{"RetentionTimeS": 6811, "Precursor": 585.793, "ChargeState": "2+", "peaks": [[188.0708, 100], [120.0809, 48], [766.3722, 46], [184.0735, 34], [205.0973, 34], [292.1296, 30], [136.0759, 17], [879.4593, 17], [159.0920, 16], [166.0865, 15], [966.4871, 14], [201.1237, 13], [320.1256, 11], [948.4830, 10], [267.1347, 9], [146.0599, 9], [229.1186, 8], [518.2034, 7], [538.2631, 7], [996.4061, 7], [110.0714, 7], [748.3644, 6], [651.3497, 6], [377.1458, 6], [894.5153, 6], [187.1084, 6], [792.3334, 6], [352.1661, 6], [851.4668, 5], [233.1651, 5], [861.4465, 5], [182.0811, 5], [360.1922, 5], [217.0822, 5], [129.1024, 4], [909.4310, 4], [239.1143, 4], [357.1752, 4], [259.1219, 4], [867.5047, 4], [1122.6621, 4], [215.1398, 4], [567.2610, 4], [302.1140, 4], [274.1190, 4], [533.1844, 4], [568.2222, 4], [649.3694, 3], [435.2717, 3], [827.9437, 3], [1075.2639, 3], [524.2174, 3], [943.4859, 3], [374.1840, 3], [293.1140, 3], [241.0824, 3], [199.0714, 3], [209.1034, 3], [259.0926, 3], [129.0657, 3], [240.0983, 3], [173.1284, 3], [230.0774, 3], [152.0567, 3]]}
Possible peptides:
* HTADLLDLSW | 0.99
Elemental formula: C53H79N13O17
Calculated mass: 1169.5717 Da
Bonds covered: 6 of 9
Organism: Homo sapiens
Precursor neutral mass: 1169.571 Da
Identified fragments: [(110.0714, "imm. H"), (159.0920, "imm. W"), (205.0973, "y(1)"), (239.1143, "b(2)"), (274.1190, "y(2)-H2O"), (292.1296, "y(2)"), (538.2631, "b(5)"), (651.3497, "b(6)"), (748.3644, "b(7)-H2O"), (766.3722, "b(7)"), (851.4668, "a(8)"), (879.4593, "b(8)"), (948.4830, "b(9)-H2O"), (966.4871, "b(9)")]

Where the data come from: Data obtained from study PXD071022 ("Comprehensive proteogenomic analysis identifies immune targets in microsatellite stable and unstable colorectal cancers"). Source organism: Homo sapiens. Sample details: material: primary tumor tissue (large intestine); clinical group: colorectal adenocarcinoma; extract: HLA class I peptides (W6/32 immunoprecipitation). Protease digestion: not performed. Run on Orbitrap Ascend.